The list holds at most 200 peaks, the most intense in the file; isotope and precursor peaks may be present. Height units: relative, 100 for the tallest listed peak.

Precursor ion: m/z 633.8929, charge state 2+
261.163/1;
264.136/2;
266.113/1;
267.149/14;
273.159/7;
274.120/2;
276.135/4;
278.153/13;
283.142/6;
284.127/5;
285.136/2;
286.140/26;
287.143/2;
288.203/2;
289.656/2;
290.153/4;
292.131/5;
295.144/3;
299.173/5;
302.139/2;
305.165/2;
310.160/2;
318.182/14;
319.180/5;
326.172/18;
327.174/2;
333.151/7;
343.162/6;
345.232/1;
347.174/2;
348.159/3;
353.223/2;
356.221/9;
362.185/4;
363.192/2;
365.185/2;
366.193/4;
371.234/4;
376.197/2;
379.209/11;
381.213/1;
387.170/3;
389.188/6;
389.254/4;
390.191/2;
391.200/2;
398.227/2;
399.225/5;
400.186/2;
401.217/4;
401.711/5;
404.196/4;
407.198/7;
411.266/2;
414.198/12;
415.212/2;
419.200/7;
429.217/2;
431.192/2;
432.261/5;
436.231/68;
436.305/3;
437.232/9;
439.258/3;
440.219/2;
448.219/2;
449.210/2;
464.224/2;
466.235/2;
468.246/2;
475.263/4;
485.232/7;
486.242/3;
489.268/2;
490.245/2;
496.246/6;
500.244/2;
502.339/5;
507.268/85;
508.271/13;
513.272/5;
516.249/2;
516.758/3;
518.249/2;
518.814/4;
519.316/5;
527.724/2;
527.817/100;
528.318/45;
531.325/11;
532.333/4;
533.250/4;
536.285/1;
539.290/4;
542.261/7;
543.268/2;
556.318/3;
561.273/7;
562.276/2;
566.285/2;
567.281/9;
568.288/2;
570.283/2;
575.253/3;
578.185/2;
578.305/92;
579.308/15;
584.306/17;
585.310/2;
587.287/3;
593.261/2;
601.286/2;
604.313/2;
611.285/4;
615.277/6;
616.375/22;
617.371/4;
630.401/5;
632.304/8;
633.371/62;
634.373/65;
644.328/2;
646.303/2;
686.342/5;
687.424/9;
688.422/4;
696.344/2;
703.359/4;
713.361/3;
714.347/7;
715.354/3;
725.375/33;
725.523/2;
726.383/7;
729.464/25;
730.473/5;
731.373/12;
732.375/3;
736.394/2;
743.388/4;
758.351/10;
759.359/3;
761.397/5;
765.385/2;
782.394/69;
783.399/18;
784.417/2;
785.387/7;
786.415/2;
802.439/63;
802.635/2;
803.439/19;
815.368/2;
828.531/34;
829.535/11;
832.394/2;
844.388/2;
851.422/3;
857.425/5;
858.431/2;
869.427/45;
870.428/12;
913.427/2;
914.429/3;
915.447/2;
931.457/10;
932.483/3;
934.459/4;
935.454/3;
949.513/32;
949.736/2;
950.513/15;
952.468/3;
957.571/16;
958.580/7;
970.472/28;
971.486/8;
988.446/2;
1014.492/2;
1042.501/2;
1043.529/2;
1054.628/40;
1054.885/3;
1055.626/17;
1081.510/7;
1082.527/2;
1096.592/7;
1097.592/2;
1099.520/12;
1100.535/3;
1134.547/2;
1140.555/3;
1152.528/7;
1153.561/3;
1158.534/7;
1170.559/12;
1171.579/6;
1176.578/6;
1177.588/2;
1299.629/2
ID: LVPEVLNITLR, probability 0.99
Formula: C58H103N15O16; Mass error: +0.4 ppm; Matched intensity: 19%; Bonds covered: 8 of 10; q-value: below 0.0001; Protein: DNA polymerase III subunit alpha (dnaE, A0A7Y4IM99); Organism: Myxococcus xanthus; Order taken from the database: L1-V2, L10-R11
Marked peaks: 527.817: y9++, 528.318: y9++ isotope, 1054.628: y9, 828.531: y7, 729.464: y6, 616.375: y5, 1055.626: y9 isotope, 957.571: y8, 829.535: y7 isotope, 958.580: y8 isotope, 730.473: y6 isotope, 502.339: y4, 519.316: y9-H2O++ isotope, 389.254: y3, 518.814: y9-H2O++, 371.234: y3-H2O, 439.258: b4, 288.203: y2
Another precursor seems to contribute: VADLNAFAETSGFAAGFGR/3 at m/z 634.31, with 286.140: b3, 379.209: y3, 399.225: b4, 436.231: y4, 507.268: y5, 578.305: y6, 584.306: b6, 725.375: y7, 731.373: b7, 782.394: y8, 869.427: y9, 931.457: b9, 970.472: y10, 1099.520: y11, 1170.559: y12

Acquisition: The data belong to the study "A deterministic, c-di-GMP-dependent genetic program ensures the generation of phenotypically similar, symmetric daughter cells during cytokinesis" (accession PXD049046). The sample is from Myxococcus xanthus. Conditions of this sample: material: cells; treatment: biotin 100 µM and cephalexin 35 µg/ml; time: 4 h; medium: 1% CTT liquid medium; extract: streptavidin enrichment of biotinylated proteins, on-bead tryptic digest. Proteins were subjected to digestion with trypsin. Run on Orbitrap Exploris 480, fragmented with HCD.